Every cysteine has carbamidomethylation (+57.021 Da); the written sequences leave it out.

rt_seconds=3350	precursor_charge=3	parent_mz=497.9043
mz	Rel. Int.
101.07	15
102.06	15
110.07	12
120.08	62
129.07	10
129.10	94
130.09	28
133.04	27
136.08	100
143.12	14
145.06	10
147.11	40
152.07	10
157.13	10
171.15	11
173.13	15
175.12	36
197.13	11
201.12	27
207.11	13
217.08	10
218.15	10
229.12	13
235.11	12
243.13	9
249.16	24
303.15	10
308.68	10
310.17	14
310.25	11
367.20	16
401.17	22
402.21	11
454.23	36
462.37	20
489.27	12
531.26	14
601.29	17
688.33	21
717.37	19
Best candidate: (+43.01)-MKVELCSFSGYK
Confidence: almost certain, 99%
Alternative assignments: nothing close
PTMs: carbamylation on the N-terminus | Molecular formula: C65H102N16O20S2 | Monoisotopic mass: 1490.6898 Da | Error: +0.9 ppm | Matched intensity: 67% | Backbone bonds with an ion: 9 of 11 | From protein: Large ribosomal subunit protein eL24 (RPL24, P83731) | Protein positions: 1-12 | Protein's organism: Homo sapiens
Ion assignments:
147.11: y1
310.17: y2
367.20: y3
454.23: y4
601.29: y5
688.33: y6
303.15: b2
402.21: b3
531.26: b4
129.10: y1-H2O
130.09: y1-NH3
145.06: internal-SG
201.12: internal-VE-CO
207.11: internal-SF-CO
229.12: internal-VE
235.11: internal-SF
243.13: internal-EL
102.06: immonium E
120.08: immonium F
133.04: immonium C(cam)
136.08: immonium Y

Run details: Organism(s): Homo sapiens. Conditions of this sample: strain: HUVEC (primary human umbilical vein endothelial cells); material: endothelial cells; treatment: interleukin 1-beta; extract: nuclear protein fraction; method: label-free DDA, Q Exactive. Digestion: trypsin. Fragmentation by HCD.